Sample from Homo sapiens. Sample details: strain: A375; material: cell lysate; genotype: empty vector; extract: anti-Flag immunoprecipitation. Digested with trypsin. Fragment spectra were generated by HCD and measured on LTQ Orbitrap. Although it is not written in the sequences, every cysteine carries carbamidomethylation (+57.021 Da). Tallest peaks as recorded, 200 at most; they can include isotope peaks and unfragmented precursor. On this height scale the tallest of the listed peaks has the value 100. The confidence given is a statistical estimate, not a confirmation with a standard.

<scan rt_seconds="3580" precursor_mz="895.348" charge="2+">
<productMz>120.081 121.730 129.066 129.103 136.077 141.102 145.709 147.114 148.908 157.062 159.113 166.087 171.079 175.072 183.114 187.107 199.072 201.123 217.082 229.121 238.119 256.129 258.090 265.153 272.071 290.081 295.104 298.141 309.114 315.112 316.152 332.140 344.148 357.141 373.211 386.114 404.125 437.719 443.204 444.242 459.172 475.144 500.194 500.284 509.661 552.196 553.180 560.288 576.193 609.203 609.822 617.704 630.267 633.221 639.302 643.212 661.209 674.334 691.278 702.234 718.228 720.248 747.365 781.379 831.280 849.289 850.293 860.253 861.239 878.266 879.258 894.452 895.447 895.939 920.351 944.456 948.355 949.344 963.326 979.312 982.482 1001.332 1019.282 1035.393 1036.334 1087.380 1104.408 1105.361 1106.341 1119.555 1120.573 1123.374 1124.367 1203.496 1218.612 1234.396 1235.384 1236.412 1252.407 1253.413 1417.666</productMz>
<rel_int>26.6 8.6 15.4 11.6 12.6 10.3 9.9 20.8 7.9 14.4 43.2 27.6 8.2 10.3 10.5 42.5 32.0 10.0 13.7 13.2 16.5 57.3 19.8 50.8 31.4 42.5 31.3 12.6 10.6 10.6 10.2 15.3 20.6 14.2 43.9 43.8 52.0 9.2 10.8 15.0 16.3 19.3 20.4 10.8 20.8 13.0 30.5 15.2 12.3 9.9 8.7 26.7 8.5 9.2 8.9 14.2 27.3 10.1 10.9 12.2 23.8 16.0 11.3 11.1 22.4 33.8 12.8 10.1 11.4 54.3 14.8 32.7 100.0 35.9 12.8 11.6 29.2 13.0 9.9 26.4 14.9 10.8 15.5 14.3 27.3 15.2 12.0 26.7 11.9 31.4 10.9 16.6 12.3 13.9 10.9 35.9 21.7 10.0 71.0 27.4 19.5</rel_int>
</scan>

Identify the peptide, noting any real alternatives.
ECNPCGCTGSEVSSVF
Estimated confidence: high
Other candidates: -

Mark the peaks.
  166.087 y1
  265.153 y2
  290.081 b2
  404.125 b3
  661.209 b5
  718.228 b6
  878.266 b7
  979.312 b8
  1036.334 b9
  1123.374 b10
  1252.407 b11
  272.071 b2-H2O
  386.114 b3-H2O
  860.253 b7-H2O
  861.239 b7-NH3
  1105.361 b10-H2O
  1106.341 b10-NH3
  1234.396 b11-H2O
  1235.384 b11-NH3
  298.141 internal SEV-H2O
  315.112 internal PCG
  316.152 internal SEV
  373.211 internal VSSV
  475.144 internal PCGC
  576.193 internal PCGCT
  120.081 imm(F)
  1253.413 b11 M+1

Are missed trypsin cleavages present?
None.